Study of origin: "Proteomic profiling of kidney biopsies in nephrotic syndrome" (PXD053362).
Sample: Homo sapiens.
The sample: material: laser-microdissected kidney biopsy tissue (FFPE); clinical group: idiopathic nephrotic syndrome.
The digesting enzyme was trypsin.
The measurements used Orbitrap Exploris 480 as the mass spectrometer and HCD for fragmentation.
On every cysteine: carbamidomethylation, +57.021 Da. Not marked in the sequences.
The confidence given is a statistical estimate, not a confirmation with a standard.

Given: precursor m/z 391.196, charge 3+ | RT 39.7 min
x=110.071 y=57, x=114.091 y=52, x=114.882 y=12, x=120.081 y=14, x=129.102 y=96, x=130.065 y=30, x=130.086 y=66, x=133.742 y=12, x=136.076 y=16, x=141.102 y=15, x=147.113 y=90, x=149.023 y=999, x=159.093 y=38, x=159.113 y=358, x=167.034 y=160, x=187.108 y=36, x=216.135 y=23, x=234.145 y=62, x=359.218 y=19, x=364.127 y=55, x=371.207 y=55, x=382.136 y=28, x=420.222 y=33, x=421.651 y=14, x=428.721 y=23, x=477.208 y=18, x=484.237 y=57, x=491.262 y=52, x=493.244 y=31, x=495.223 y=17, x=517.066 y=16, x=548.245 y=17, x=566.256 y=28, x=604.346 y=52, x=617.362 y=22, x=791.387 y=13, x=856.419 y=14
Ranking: {"SVEDHLAWSK": "near certain, 99%"}
PTMs: none | Share of listed intensity explained: 46% | Backbone bonds with an ion: 8 of 9 | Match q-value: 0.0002 | Measured neutral mass: 1170.566 Da
Assigned peaks: {"Imm-H": 110.071, "y1-H2O": 129.102, "y1-NH3": 130.086, "y1": 147.113, "Imm-W": 159.093, "a2": 159.113, "b2": 187.108, "y2-H2O": 216.135, "y2": 234.145, "int. EDH-H2O": 364.127, "y6++": 371.207, "int. EDH": 382.136, "y3": 420.222, "y7++": 428.721, "y8-H2O++": 484.237, "y4": 491.262, "y8++": 493.244, "int. EDHL": 495.223, "y5": 604.346}